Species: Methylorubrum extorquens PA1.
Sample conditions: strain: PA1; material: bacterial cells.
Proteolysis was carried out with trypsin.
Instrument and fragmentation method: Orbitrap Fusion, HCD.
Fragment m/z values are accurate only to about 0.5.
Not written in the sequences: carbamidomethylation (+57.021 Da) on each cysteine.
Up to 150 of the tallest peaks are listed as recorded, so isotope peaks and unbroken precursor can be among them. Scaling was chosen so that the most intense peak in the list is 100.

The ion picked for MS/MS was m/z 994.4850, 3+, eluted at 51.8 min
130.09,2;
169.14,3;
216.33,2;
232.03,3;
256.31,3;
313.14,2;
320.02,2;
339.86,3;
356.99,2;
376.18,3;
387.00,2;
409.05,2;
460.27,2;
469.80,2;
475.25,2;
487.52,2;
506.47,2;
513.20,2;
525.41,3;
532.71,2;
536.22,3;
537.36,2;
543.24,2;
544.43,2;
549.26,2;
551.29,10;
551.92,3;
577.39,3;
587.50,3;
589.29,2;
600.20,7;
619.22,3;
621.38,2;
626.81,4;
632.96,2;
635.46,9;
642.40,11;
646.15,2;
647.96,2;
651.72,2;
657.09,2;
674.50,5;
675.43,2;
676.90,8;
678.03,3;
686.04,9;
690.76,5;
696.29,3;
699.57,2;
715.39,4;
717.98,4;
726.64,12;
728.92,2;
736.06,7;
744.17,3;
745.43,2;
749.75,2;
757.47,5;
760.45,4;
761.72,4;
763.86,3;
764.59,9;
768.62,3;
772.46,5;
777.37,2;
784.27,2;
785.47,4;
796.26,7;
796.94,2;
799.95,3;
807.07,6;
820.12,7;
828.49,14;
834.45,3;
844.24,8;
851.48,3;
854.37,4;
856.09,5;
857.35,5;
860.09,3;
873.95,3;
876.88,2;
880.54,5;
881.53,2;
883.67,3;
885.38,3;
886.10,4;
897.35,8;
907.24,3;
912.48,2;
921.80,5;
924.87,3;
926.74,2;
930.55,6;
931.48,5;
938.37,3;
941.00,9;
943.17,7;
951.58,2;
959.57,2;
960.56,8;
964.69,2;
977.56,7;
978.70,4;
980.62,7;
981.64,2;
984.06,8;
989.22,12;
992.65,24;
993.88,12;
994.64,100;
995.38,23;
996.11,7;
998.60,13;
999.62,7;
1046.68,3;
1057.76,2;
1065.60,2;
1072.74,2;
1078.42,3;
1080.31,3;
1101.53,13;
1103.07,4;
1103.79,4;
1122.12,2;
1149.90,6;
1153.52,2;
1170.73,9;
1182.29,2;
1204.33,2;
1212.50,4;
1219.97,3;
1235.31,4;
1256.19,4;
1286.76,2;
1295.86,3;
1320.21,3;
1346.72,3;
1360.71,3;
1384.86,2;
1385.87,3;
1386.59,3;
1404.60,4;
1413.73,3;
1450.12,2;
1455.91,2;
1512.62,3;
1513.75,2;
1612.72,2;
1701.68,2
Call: [Carbamyl]-VLRTEPPQHPATVGAGDDVPEGENPEAR
Reliability: 75%
Identified fragments: 715.39 is y6+; 772.46 is y7+; 998.60 is y9+; 1212.50 is y11+; 1512.62 is y15+; 857.35 is y17++; 941.00 is y19++; 1122.12 is y22++; 1170.73 is y23++; 1235.31 is y24++; 256.31 is b2+; 642.40 is b5+; 964.69 is b8+; 1101.53 is b9+; 551.29 is b9++; 600.20 is b10++; 635.46 is b11++; 686.04 is b12++; 763.86 is b14++; 943.17 is b18++; 999.62 is y9+ 13C; 1513.75 is y15+ 13C